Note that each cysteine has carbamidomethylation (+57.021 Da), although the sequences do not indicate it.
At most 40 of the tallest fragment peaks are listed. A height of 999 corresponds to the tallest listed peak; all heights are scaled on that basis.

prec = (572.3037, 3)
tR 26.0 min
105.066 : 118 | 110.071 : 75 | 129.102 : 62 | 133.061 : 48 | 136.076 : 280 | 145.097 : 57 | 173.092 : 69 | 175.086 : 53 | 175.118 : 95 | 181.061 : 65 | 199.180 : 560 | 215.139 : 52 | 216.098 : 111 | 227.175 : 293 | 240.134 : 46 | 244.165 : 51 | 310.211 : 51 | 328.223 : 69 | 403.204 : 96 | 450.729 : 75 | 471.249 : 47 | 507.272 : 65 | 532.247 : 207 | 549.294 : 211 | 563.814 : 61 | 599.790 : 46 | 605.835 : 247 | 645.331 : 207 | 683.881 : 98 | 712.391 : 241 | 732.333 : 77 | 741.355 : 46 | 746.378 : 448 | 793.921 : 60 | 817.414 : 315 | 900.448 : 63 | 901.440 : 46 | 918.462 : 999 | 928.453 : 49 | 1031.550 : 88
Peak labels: 136.08 is imm. Y, 175.12 is y_1, 471.25 is y_9^2+, 549.29 is y_11^2+, 605.84 is y_12^2+, 683.88 is y_14^2+, 712.39 is y_15^2+, 793.92 is y_16^2+
Assignment: AGYGGVIGVGQGSSRPPR
Confidence: good
PTMs: none
Calculated mass: 1713.8911 Da
Share of listed intensity explained: 21%
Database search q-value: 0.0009
Taxon: Mycobacterium tuberculosis
Measured neutral mass: 1713.889 Da

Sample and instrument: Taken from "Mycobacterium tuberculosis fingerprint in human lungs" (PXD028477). Organisms in this study: Homo sapiens and Mycobacterium tuberculosis H37Rv. Sample details: material: exhaled breath condensate; extract: total protein, trypsin digest. Digested with trypsin. Measurements were performed with Q Exactive HF-X as the instrument.